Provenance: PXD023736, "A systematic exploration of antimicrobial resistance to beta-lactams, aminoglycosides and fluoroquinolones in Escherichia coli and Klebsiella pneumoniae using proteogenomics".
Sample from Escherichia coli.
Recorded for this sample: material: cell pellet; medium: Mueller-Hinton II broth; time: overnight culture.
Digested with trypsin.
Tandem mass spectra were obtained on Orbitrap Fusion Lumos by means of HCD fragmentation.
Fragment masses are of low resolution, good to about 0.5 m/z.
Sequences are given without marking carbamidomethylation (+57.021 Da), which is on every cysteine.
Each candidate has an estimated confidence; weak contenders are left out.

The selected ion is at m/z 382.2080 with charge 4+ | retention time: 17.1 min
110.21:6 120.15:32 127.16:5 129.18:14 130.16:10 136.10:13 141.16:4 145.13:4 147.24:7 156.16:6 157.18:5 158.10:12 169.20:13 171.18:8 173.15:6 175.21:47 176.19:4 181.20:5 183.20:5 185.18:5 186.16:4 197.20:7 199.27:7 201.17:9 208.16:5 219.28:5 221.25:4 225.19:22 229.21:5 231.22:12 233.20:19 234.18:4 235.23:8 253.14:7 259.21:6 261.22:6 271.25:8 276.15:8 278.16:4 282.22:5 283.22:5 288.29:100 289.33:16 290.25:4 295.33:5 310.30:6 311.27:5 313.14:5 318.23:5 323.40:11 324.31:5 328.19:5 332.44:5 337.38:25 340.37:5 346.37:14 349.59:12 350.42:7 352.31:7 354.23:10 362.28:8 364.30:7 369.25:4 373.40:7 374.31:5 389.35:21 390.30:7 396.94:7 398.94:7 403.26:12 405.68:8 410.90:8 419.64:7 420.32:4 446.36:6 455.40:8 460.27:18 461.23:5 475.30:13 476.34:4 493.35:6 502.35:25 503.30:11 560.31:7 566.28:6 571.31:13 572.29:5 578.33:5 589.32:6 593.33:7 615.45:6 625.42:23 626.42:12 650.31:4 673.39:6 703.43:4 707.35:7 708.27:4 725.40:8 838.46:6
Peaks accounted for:
ion	m/z
y(1) +R	175.21
y(2) +I	288.29
y(3) +D	403.26
y(4) +G	460.27
y(5) +E	589.32
b(2) +LG	171.18
b(5) +GKH	493.35
b(7)++ +PT	346.37
b(8) +F	838.46
y(1)-NH3	158.10
y(2)-NH3	271.25
y(5)-H2O	571.31
b(5)-H2O	475.30
b(7)-H2O++	337.38
b(8)-H2O++	410.90
Imm-H	110.21
Imm-F	120.15
y(4) 13C	461.23
y(5)-H2O 13C	572.29
Sequence: LGGKHPTFVEGDIR
ID confidence: confident
Could also be: none close
Modifications: none | Theoretical neutral mass: 1524.8049 Da | Bonds covered: 9 of 13 | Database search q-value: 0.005 | From protein: UDP-glucose 4-epimerase (galE, P09147) | Protein's organism: Escherichia coli | Order not fixed by the main ion series: L1-G2, G3-H5, P6-T7